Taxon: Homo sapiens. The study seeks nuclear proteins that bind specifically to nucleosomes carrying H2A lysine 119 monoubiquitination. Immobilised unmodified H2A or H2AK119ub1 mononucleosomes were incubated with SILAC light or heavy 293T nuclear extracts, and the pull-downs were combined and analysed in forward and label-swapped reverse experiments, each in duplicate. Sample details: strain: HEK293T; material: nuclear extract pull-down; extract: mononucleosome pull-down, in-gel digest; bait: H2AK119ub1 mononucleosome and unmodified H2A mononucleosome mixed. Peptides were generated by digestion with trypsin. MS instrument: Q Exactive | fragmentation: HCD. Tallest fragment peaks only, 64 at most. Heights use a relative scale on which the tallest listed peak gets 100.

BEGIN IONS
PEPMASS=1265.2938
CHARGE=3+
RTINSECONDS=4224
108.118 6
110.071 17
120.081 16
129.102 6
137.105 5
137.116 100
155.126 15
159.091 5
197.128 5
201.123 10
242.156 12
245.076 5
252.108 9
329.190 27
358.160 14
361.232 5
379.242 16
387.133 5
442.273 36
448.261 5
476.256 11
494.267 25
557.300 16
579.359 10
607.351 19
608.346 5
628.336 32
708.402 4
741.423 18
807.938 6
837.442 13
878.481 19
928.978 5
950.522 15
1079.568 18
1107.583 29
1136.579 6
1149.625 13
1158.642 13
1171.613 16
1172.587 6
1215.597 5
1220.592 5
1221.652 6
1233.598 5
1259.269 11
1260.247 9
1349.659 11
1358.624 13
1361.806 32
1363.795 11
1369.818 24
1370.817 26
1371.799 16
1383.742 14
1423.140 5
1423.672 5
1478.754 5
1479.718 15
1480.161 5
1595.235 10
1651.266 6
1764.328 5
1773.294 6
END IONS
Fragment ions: immonium H 110.071; y1-H2O 137.116; y1 155.126; immonium W 159.091; int. LS 201.123; y2 242.156; int. ED 245.076; y3 329.190; int. IED 358.160; b3-H2O 361.232; b3 379.242; y4 442.273; b4-H2O 476.256; b4 494.267; y5 557.300; a5 579.359; b5 607.351; y6 628.336; b6 708.402; y7 741.423; b7 837.442; y8 878.481; y16(2+) 928.978; b8 950.522; b9 1079.568; y10 1107.583; b10 1136.579; y30-NH3(2+) 1764.328
Plausible peptides:
1) K(+8.01)IEDLTELEGWEELEDNEK(+8.01)EQITQHIADLSSK(+8.01), near certain, 99%
PTMs: a heavy SILAC label on K1, a heavy SILAC label on K19 and a heavy SILAC label on K32
Formula: C144[13C]18H257N35[15N]6O62
Theoretical neutral mass: 3792.8644 Da
Error: -1.3 ppm
Matched intensity: 59%
Bonds covered: 18 of 31
Source protein: DNA ligase 3 (LIG3, P49916)
Residues: 156-187
Protein's organism: Homo sapiens
Order not shown by the fragments: K1-E3, W11-D16, N17-I22, T23-Q24